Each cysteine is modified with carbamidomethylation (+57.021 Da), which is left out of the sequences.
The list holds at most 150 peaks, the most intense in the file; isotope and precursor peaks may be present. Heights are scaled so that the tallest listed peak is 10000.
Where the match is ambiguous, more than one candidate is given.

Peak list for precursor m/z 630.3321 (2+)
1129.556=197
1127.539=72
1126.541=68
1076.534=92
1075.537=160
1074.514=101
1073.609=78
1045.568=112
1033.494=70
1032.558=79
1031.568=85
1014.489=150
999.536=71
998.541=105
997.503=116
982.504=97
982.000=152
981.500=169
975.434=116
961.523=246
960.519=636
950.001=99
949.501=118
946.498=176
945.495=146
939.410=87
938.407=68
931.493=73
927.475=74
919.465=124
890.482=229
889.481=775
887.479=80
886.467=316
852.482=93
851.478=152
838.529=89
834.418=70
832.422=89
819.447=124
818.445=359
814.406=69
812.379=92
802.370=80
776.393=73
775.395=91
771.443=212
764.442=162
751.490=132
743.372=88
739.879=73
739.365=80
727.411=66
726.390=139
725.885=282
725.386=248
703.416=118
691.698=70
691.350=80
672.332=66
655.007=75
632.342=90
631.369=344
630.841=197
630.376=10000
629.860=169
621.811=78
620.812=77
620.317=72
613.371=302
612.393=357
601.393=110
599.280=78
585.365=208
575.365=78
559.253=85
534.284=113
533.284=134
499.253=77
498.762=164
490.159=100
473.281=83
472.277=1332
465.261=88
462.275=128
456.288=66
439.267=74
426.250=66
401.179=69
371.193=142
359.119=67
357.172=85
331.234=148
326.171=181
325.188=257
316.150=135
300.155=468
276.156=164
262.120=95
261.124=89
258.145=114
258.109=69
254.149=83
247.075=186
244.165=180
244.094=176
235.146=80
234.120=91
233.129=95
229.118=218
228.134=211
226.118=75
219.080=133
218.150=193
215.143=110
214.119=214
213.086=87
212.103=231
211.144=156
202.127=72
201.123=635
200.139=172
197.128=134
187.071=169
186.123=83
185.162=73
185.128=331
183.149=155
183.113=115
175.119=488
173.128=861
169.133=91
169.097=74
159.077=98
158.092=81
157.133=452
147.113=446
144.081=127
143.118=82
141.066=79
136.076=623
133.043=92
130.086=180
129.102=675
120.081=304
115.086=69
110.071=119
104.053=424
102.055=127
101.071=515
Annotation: 101.071 [immonium Q], 104.053 [immonium M], 129.102 [y1-H2O], 130.086 [y1-NH3], 147.113 [y1], 159.077 [a2], 187.071 [b2], 200.139 [y2-H2O], 201.123 [y2-NH3], 202.127 [y2-NH3 isotope], 218.150 [y2], 258.109 [internal AAD], 300.155 [b3], 331.234 [y3], 371.193 [b4], 462.275 [y4], 575.365 [y5], 703.416 [y6], 818.445 [y7], 819.447 [y7 isotope], 889.481 [y8], 890.482 [y8 isotope], 960.519 [y9], 961.523 [y9 isotope], 1073.609 [y10]
Shortlist:
* ADLAADQLMIAK, probability 90%
Modifications: none; Theoretical neutral mass: 1258.6591 Da; Precursor error: -7.5 ppm; Cleavages seen: 10 of 11; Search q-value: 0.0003
Looks chimeric with: MDQDWIPVEK, charge 2, m/z 630.80; its peaks: 247.075 [b2], 276.156 [y2], 472.277 [y4], 490.159 [b4], 585.365 [y5], 771.443 [y6], 886.467 [y7], 1129.556 [y9]

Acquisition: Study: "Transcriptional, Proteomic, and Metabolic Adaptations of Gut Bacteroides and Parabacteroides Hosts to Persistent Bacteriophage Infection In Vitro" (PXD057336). The protein sample was treated with trypsin for digestion. Data were collected with HCD fragmentation on Orbitrap Exploris 480.